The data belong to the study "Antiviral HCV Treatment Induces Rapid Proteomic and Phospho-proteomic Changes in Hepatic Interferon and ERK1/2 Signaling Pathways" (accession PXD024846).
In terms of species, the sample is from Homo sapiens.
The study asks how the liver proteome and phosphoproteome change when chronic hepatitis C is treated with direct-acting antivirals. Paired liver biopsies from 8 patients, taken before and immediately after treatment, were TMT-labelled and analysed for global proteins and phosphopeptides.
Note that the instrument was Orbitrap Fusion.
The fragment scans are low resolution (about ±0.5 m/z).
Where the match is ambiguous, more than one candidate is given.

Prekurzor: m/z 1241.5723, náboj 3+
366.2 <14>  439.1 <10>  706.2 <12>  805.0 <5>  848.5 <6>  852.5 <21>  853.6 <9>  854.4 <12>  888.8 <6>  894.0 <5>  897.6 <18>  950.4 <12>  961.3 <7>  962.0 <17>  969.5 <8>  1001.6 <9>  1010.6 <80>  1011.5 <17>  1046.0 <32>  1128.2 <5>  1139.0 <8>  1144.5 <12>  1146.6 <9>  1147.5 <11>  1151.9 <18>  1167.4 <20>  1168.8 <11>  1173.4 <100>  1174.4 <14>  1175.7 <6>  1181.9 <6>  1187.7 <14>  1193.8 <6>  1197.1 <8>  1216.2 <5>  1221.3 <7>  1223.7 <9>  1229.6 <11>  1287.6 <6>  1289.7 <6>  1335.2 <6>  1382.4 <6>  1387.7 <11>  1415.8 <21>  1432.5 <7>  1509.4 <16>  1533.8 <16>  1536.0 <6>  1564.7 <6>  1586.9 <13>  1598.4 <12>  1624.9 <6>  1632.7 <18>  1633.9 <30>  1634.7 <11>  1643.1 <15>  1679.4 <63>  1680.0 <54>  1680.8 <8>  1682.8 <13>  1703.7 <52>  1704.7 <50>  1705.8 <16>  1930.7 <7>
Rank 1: no reliable match